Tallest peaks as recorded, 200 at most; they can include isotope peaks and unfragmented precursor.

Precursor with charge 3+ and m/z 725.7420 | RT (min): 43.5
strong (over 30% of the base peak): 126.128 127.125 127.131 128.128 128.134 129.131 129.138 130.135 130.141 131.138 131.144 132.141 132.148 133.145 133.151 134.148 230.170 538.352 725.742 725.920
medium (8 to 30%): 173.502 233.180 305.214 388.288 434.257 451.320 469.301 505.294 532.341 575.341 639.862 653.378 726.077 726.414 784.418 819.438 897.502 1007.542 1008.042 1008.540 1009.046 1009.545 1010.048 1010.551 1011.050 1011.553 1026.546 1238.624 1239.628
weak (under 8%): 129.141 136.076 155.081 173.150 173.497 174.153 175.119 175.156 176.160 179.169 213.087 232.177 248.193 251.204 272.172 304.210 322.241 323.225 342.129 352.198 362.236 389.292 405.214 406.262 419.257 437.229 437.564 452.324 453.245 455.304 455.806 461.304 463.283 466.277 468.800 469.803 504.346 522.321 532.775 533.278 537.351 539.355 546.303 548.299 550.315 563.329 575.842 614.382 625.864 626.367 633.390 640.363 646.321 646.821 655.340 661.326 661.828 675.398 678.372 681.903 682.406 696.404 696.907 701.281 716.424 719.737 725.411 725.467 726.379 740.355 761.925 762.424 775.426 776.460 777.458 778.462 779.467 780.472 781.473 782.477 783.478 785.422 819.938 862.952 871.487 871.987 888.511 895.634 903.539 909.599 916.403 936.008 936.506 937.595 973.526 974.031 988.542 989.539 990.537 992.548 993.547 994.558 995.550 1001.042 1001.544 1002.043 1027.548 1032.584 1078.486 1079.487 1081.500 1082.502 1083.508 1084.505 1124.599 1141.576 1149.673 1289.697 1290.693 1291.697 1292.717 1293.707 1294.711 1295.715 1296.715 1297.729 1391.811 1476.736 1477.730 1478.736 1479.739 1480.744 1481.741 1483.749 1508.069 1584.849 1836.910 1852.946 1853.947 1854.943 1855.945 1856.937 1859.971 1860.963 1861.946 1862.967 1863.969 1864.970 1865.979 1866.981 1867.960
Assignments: y(1) (451.320), y(2) (538.352), y(3) (653.378), y(4) (784.418), y(5) (897.502), y(6) (1026.546), y(7) (1141.576), y(8) (1238.624), y(10)(2+) (871.487), b(1) (434.257), b(2) (505.294), b(3) (937.595), b(3)(2+) (469.301), b(5) (1149.673), b(5)(2+) (575.341), b(6)(2+) (639.862), b(7) (1391.811), b(7)(2+) (696.404), b(8)(2+) (761.925), b(9)(2+) (819.438), b(10)(2+) (862.952), a(1) (406.262), a(3) (909.599), parent-H2O(3+) (719.737), parent(3+) (725.742), int. PDE (342.129), int. PDELMD (701.281), int. AK(tmtpro)PD (716.424), whole tag (305.214), tag reporter (126.128), tag reporter (127.125), tag reporter (127.131), tag reporter (128.128), tag reporter (128.134), tag reporter (129.131), tag reporter (129.138), tag reporter (129.141), tag reporter (130.135), tag reporter (130.141), tag reporter (131.138), tag reporter (131.144), tag reporter (132.141), tag reporter (132.148), tag reporter (133.145), tag reporter (133.151), tag reporter (134.148), y(1) 13C (452.324), b(3)(2+) 13C (469.803), y(2) 13C (539.355), b(5)(2+) 13C (575.842), b(6)(2+) 13C (640.363), b(7)(2+) 13C (696.907), parent(3+) 13C (726.077), parent(3+) 13C2 (726.414), b(8)(2+) 13C (762.424), y(4) 13C (785.422), b(9)(2+) 13C (819.938), y(10)(2+) 13C (871.987), y(6) 13C (1027.548), y(8) 13C (1239.628)
Candidate: (tmtpro)-EAK(tmtpro)PDELMDSK(tmtpro) (0.99)
Modified residues: a TMTpro tag on the N-terminus, a TMTpro tag on K3 and a TMTpro tag on K11
Monoisotopic mass: 2174.2075 Da
Intensity explained: 73%
Bond coverage: 10 of 10
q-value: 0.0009
From protein: Vesicle-associated membrane protein-associated protein A (Vapa, Q9Z270)
Precursor neutral mass: 2174.204 Da
Residues whose order the peaks leave open: none

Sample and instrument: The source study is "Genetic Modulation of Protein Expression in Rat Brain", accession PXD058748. Species: Rattus norvegicus. Recorded for this sample: material: whole brain. The digestion used trypsin. Acquired on Orbitrap Fusion with HCD.